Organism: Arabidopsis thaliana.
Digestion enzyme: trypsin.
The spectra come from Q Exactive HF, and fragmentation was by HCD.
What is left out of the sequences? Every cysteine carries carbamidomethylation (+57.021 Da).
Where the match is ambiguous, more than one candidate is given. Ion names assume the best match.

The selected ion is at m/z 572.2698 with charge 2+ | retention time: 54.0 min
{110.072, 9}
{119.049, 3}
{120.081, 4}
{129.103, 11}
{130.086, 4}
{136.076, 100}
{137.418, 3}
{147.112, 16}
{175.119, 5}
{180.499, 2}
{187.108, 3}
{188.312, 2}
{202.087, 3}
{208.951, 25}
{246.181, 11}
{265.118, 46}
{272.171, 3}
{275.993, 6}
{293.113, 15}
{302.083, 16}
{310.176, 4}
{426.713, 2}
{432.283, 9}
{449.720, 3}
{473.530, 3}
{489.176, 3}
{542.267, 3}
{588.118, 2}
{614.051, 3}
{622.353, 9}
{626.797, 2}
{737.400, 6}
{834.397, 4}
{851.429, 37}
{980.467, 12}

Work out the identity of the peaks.
129.103,y1-H2O
130.086,y1-NH3
136.076,imm(Y)
147.112,y1
187.108,SV internal
246.181,y2
265.118,a2
293.113,b2
432.283,y4
622.353,y5
834.397,y7-NH3
851.429,y7
980.467,y8

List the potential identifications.
YENDW[Trp->Kynurenin]SVVK - probable, 90%

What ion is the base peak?
The annotation at m/z 136.076 is imm(Y), which stands for the immonium ion of tyrosine.

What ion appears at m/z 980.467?
The annotation at m/z 980.467 is y8, which stands for the last 8 residues (ENDWSVVK), charge 1+.

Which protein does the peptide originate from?
Probable 2,3-bisphosphoglycerate-independent phosphoglycerate mutase 2 (PGM2, Q9M9K1), residues 215 to 223; the same sequence is also encoded elsewhere (other genes: 1).

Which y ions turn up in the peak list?
y1, y2, y4, y5, y7 and y8.